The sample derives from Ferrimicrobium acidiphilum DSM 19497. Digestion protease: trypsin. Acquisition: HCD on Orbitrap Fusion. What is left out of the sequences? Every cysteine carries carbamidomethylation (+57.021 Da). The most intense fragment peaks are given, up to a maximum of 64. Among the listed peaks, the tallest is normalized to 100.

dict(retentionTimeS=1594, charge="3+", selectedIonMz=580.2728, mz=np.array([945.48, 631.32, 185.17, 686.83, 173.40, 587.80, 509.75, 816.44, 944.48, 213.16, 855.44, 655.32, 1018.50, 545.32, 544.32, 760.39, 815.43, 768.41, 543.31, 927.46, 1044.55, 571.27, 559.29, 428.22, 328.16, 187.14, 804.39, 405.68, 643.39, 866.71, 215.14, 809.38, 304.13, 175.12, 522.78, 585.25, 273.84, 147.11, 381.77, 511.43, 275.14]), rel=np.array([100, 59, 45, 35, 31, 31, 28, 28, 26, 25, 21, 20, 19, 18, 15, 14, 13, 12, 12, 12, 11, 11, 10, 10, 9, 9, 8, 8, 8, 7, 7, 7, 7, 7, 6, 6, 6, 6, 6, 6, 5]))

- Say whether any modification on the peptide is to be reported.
  No, nothing to report.

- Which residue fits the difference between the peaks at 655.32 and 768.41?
  The two peaks differ by 113.09; this matches leucine or isoleucine (L/I), residue mass 113.08.

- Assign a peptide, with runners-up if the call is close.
  EGYQSGVYSIHEVDR
Probability correct: 99%
Alternatives: none in contention

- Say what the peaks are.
  y1 (175.12), y5^2 (328.16), y7^2 (428.22), y8^2 (509.75), y9^2 (559.29), y10^2 (587.80), y11^2 (631.32), y5 (655.32), y12-NH3^2 (686.83), y6 (768.41), y7 (855.44), y8 (1018.50)

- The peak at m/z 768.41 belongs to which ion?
  The ion at m/z 768.41 is y6, corresponding to the last 6 residues (IHEVDR), charge 1+.

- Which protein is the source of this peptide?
  Long-chain-fatty-acid--CoA ligase (FEAC_23600, A0A0D8FRX7), residues 538 to 552.

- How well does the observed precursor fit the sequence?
  Theoretical m/z 580.2726; mass error +0.4 ppm.

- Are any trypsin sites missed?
  No site was missed.